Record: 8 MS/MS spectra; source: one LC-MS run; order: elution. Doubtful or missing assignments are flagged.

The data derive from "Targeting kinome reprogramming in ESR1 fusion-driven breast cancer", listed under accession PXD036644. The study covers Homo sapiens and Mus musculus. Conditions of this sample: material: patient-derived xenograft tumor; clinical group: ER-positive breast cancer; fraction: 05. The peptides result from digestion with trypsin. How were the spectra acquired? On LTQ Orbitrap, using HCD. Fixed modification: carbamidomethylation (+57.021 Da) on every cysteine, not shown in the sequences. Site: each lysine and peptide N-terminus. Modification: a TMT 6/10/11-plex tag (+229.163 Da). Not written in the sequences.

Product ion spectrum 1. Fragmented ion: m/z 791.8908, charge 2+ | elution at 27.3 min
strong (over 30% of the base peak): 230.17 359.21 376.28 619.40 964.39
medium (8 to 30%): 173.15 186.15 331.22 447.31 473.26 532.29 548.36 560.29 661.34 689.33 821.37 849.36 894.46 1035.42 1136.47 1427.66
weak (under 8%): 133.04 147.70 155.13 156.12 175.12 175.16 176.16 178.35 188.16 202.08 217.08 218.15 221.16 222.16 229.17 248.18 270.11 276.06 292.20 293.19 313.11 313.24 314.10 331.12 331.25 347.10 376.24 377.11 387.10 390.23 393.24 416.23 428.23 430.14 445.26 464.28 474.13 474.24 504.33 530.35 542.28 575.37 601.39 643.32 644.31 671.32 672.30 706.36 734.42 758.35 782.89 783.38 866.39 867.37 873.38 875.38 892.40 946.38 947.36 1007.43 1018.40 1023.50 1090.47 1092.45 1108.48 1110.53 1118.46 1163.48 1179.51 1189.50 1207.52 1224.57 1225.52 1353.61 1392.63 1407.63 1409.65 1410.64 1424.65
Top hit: ENSECDATAK (0.99)
Modified residues: only the fixed ones | Precursor error: -2.5 ppm | Explained intensity: 80% | Protein match: Sortilin (SORT1, Q99523) | Observed mass: 1581.767 Da
Matched peaks:
imm(C(cam))	133.04
internal-NS	202.08
internal-SE	217.08
intact tag	230.17
internal-CD	276.06
internal-NSE-H2O	313.11
internal-NSE	331.12
a(1)	331.22
internal-CDA	347.10
b(1)	359.21
y(1)	376.28
internal-SEC	377.11
a(2)	445.26
y(2)	447.31
b(2)	473.26
y(3)-H2O	530.35
a(3)	532.29
b(3)-H2O	542.28
y(3)	548.36
b(3)	560.29
y(4)-H2O	601.39
y(4)	619.40
a(4)	661.34
b(4)-H2O	671.32
b(4)-NH3	672.30
b(4)	689.33
y(5)	734.42
parent-H2O++	782.89
parent-NH3++	783.38
a(5)	821.37
b(5)	849.36
y(6)	894.46
b(6)-H2O	946.38
b(6)-NH3	947.36
b(6)	964.39
a(7)	1007.43
b(7)-NH3	1018.40
y(7)	1023.50
b(7)	1035.42
a(8)	1108.48
y(8)	1110.53
b(8)-H2O	1118.46
b(8)	1136.47
a(9)	1179.51
b(9)-H2O	1189.50
b(9)	1207.52
y(9)	1224.57

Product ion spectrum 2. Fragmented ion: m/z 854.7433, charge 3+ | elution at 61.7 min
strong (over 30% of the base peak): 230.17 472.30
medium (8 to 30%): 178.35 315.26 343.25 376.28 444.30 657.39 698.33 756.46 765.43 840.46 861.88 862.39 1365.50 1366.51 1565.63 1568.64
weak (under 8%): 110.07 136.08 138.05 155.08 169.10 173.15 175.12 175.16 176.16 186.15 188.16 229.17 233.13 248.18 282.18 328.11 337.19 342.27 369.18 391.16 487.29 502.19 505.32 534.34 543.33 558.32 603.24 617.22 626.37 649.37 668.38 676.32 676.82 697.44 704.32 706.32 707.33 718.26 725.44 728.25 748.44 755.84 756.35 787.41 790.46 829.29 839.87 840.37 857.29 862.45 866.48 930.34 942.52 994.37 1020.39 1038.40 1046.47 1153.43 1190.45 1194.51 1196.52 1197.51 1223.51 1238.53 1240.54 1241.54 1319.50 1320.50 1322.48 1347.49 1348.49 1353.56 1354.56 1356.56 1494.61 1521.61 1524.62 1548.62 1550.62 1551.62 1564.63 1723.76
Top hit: IEPGVDPDDTYNETPYEK with a sodium ion in place of a proton (+21.982 Da) (unlocalised) (0.90)
Observed mass: 2561.208 Da
Matched peaks:
imm(Y)	136.08
intact tag	230.17
a(1)	315.26
internal-DPD	328.11
b(1)	343.25
internal-PGVD	369.18
y(1)	376.28
a(2)	444.30
b(2)	472.30
y(2)	505.32
b(4)	626.37
y(3)	668.38
a(5)	697.44
y(9)++	698.33
b(5)	725.44
y(10)++	755.84
y(10)++ isotope	756.35
y(4)	765.43
b(6)	840.46
y(12)++	861.88
y(12)++ isotope	862.39
y(5)	866.48

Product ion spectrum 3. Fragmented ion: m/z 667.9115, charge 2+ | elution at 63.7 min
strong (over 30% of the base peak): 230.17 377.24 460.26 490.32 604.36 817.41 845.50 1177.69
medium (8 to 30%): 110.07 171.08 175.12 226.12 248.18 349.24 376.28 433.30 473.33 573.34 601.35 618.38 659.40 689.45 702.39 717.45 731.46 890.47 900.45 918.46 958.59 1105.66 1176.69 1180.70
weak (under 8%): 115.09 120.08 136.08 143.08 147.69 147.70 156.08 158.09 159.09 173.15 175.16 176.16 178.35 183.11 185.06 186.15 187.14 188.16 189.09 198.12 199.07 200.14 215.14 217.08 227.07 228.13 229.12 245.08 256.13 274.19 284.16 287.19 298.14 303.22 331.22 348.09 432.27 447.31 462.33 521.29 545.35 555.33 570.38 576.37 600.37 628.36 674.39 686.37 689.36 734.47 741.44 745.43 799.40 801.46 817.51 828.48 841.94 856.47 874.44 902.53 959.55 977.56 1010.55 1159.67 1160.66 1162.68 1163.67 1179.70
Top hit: FLNLQGGK (0.99)
Modified residues: only the fixed ones | Precursor error: -2.9 ppm | Explained intensity: 43% | Observed mass: 1333.808 Da
Matched peaks:
imm(F)	120.08
intact tag	230.17
a(1)	349.24
y(1)	376.28
b(1)	377.24
y(2)	433.30
a(2)	462.33
b(2)	490.32
a(3)	576.37
y(4)-H2O	600.37
y(4)-NH3	601.35
b(3)	604.36
y(4)	618.38
parent-NH3++	659.40
a(4)	689.45
b(4)	717.45
y(5)	731.46
a(5)	817.51
b(5)-NH3	828.48
b(5)	845.50
b(6)	902.53
y(7)	958.59
b(7)	959.55

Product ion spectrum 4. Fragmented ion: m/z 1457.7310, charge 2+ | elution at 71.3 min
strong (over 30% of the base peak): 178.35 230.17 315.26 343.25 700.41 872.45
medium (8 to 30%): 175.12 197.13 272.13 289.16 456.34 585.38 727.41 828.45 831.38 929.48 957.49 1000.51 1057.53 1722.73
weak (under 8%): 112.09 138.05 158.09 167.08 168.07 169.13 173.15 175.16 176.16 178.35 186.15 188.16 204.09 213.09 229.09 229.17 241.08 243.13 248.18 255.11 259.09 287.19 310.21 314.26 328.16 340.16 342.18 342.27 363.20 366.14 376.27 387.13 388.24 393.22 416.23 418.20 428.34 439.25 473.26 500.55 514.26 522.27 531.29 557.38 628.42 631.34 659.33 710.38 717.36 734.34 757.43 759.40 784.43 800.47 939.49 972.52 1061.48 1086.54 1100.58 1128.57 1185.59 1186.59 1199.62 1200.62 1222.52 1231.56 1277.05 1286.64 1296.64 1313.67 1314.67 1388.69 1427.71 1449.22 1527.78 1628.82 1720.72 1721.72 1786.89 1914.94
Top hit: IIEDGDGAGAGTTVN(+0.98)NLEETPVIENR (0.50); IIEDGDGAGAGTTVNNLEETPVIENR with an M+1 precursor (0.35)
Either deamidation, or the instrument picked a heavier isotope.
Protein match: Pericentriolar material 1 protein (PCM1, Q15154) | Observed mass: 2913.447 Da
Matched peaks (top candidate):
imm(R-NH3)	112.09
y(1)-NH3	158.09
internal-PV-CO	169.13
y(1)	175.12
internal-PV	197.13
intact tag	230.17
internal-EE-H2O	241.08
internal-IE	243.13
internal-EE	259.09
y(2)-NH3	272.13
y(2)	289.16
internal-PVI	310.21
a(1)	315.26
b(1)	343.25
y(3)	418.20
a(2)	428.34
internal-PVIE	439.25
b(2)	456.34
y(4)-NH3	514.26
y(4)	531.29
a(3)	557.38
b(3)	585.38
b(4)	700.41
y(6)-NH3	710.38
y(6)	727.41
b(5)	757.43
y(7)	828.45
b(6)	872.45
b(7)	929.48
y(8)-H2O	939.49
y(8)	957.49
a(8)	972.52
b(8)	1000.51
b(9)	1057.53
y(9)	1086.54
a(10)	1100.58
b(10)	1128.57
b(11)	1185.59
b(11) isotope	1186.59
y(10)	1199.62
y(10) isotope	1200.62
b(12)	1286.64
y(11)-NH3	1296.64
y(11)	1313.67
y(11) isotope	1314.67
y(18)	1914.94

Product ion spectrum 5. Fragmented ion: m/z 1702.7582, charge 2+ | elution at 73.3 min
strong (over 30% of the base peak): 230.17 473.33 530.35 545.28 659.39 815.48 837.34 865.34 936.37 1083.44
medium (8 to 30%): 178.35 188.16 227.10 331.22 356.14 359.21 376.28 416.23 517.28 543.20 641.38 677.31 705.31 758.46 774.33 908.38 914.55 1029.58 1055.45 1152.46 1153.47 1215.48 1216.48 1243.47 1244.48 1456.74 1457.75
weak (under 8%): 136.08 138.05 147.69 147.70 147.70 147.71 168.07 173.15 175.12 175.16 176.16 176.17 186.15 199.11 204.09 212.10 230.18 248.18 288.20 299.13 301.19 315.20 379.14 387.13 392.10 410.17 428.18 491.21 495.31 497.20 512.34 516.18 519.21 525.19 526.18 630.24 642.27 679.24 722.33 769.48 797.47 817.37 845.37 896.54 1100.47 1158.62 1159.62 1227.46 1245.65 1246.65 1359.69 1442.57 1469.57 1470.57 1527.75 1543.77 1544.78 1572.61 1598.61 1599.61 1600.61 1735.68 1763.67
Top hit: EGECCAFCPEEYVSPNSEDVGVEGPK with an M+1 precursor (0.99)
Modified residues: only the fixed ones | Explained intensity: 84% | Protein match: Collagen alpha-1(I) chain (Col1a1, P11087) | Observed mass: 3403.502 Da (M+1 peak)
Matched peaks:
imm(Y)	136.08
internal-PE-CO	199.11
internal-PN	212.10
internal-PE	227.10
intact tag	230.17
internal-SPN	299.13
a(1)	331.22
internal-PEE	356.14
b(1)	359.21
y(1)	376.28
internal-CAF	379.14
internal-CPE	387.13
internal-CCA	392.10
b(2)	416.23
internal-PNSE	428.18
y(2)	473.33
y(3)-H2O	512.34
internal-CPEE	516.18
a(3)	517.28
internal-PEEY	519.21
y(3)	530.35
internal-PNSED	543.20
b(3)	545.28
y(4)-H2O	641.38
internal-PNSEDV	642.27
y(4)	659.39
a(4)	677.31
b(4)	705.31
y(5)	758.46
y(6)-H2O	797.47
y(6)	815.48
a(5)	837.34
b(5)	865.34
y(7)-H2O	896.54
a(6)	908.38
y(7)	914.55
b(6)	936.37
y(8)	1029.58
a(7)	1055.45
b(7)	1083.44
y(9)	1158.62
y(9) isotope	1159.62
a(8)	1215.48
a(8) isotope	1216.48
b(8)	1243.47
b(8) isotope	1244.48
y(10)	1245.65
y(10) isotope	1246.65
y(11)	1359.69
y(12)	1456.74
y(12) isotope	1457.75
b(10)	1469.57
b(10) isotope	1470.57
y(13)	1543.77
y(13) isotope	1544.78
b(11)	1598.61
b(11) isotope	1599.61
b(11) 2nd isotope	1600.61

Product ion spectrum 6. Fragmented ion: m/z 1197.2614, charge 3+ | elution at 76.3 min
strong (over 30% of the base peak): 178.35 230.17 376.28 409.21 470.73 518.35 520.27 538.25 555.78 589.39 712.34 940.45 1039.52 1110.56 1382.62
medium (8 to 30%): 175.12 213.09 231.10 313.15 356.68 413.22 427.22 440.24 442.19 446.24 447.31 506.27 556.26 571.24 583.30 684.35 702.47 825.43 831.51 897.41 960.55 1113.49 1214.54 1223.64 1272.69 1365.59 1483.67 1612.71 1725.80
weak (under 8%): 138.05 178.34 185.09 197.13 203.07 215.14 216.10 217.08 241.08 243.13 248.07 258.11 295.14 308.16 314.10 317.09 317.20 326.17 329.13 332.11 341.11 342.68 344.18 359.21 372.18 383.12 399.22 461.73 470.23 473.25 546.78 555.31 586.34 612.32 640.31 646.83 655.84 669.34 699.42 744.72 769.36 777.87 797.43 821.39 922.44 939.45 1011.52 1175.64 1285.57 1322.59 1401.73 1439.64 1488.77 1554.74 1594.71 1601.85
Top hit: SEHELDVALSEDSCSVLSEPSQEELAAAK with an M+1 precursor (0.99)
Modified residues: only the fixed ones | Explained intensity: 65% | Protein match: Microtubule cross-linking factor 2 (MTCL2, O94964) | Observed mass: 3588.762 Da (M+1 peak)
Matched peaks:
internal-PS	185.09
internal-DS	203.07
internal-EL-CO	215.14
internal-SQ	216.10
internal-SE	217.08
intact tag	230.17
internal-EL	243.13
internal-SC	248.07
internal-QE	258.11
internal-PSQ-H2O	295.14
internal-PSQ	313.15
internal-SED-H2O	314.10
b(1)	317.20
internal-SED	332.11
b(4)++	356.68
internal-EEL	372.18
y(1)	376.28
internal-LDVA	399.22
b(5)++	413.22
internal-LSEP	427.22
internal-EPSQ	442.19
b(2)	446.24
y(2)	447.31
b(6)-H2O++	461.73
b(6)++	470.73
y(3)	518.35
b(7)++	520.27
b(8)-H2O++	546.78
a(3)	555.31
b(8)++	555.78
internal-PSQEE	571.24
b(3)	583.30
y(4)	589.39
b(9)++	612.32
b(10)-H2O++	646.83
b(10)++	655.84
a(4)	684.35
y(5)	702.47
b(4)	712.34
b(12)++	777.87
a(5)	797.43
b(13)++	821.39
b(5)	825.43
y(6)	831.51
b(6)-H2O	922.44
b(6)	940.45
y(7)	960.55
a(7)	1011.52
b(7)	1039.52
b(8)	1110.56
y(9)	1175.64
b(9)	1223.64
y(10)	1272.69
y(11)	1401.73
y(12)	1488.77
b(12)	1554.74
y(13)	1601.85

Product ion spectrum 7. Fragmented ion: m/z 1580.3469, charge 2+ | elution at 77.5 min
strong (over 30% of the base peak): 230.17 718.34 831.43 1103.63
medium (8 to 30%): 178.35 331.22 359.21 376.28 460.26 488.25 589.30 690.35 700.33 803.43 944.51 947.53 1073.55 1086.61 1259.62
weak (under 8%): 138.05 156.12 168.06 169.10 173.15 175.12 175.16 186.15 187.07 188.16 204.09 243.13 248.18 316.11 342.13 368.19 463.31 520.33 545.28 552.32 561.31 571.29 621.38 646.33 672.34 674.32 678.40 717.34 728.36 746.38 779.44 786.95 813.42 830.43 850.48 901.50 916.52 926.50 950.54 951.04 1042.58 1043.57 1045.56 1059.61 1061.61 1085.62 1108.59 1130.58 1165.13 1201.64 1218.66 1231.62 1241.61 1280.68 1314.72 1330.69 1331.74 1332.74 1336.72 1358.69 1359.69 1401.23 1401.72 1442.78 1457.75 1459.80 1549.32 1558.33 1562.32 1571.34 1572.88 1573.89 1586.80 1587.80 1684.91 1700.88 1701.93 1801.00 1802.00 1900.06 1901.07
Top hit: EETEIIEGEVVEIQIDRPATGTGSK with an M+1 precursor (0.99)
Modified residues: only the fixed ones | Explained intensity: 85% | Observed mass: 3158.679 Da (M+1 peak)
Matched peaks:
internal-PA	169.10
internal-EG	187.07
intact tag	230.17
internal-EI	243.13
internal-EGE	316.11
a(1)	331.22
b(1)	359.21
y(1)	376.28
a(2)	460.26
y(2)	463.31
b(2)	488.25
y(3)	520.33
a(3)	561.31
b(3)-H2O	571.29
b(3)	589.30
y(4)	621.38
y(5)	678.40
a(4)	690.35
b(4)-H2O	700.33
b(4)	718.34
y(6)	779.44
y(13)++	786.95
a(5)	803.43
b(5)-H2O	813.42
b(5)	831.43
y(7)	850.48
a(6)	916.52
b(6)-H2O	926.50
b(6)	944.51
y(8)	947.53
y(16)++	950.54
y(16)++ isotope	951.04
y(18)++	1043.57
a(7)	1045.56
b(7)	1073.55
y(9)-H2O	1085.62
y(9)-NH3	1086.61
y(9)	1103.63
b(8)	1130.58
y(10)-NH3	1201.64
y(10)	1218.66
a(9)	1231.62
b(9)-H2O	1241.61
b(9)	1259.62
y(11)-NH3	1314.72
a(10)	1330.69
y(11)	1331.74
y(11) isotope	1332.74
b(10)	1358.69
b(10) isotope	1359.69
y(12)-NH3	1442.78
b(11)	1457.75
y(12)	1459.80
parent-NH3++	1571.34
y(13)	1572.88
y(13) isotope	1573.89
b(12)	1586.80
b(12) isotope	1587.80
y(14)-NH3	1684.91
y(14)	1701.93
y(15)	1801.00
y(15) isotope	1802.00
y(16)	1900.06
y(16) isotope	1901.07

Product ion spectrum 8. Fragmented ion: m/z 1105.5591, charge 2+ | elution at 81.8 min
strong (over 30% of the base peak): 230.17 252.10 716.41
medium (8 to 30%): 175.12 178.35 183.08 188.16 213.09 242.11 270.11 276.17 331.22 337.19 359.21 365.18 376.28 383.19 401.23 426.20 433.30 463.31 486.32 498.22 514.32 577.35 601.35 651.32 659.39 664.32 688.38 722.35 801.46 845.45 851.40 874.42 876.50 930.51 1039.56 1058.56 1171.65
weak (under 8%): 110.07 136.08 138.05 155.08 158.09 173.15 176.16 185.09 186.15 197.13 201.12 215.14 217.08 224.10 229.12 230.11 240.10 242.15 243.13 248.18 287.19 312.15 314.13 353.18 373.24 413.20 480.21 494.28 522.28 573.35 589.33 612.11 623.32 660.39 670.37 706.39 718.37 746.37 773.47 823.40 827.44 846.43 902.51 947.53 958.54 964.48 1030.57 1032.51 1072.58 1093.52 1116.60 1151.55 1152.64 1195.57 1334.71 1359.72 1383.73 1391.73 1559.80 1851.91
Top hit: EYEAELETQLQQIETR with an M+1 precursor (0.65); EYEAELETQLQ(+0.98)QIETR (0.10); EYEAELETQLQQ(+0.98)IETR (0.10); EYEAELETQ(+0.98)LQQIETR (0.05)
Protein match: Nuclear distribution protein nudE homolog 1 (NDE1, Q9NXR1) | Observed mass: 2209.104 Da (M+1 peak)
Matched peaks (top candidate):
imm(Y)	136.08
y(1)-NH3	158.09
y(1)	175.12
intact tag	230.17
y(2)	276.17
a(1)	331.22
b(1)	359.21
a(2)	494.28
b(2)	522.28
y(10)++	623.32
b(3)	651.32
b(4)	722.35
a(5)	823.40
b(5)	851.40
b(6)	964.48
b(7)	1093.52
y(9)	1116.60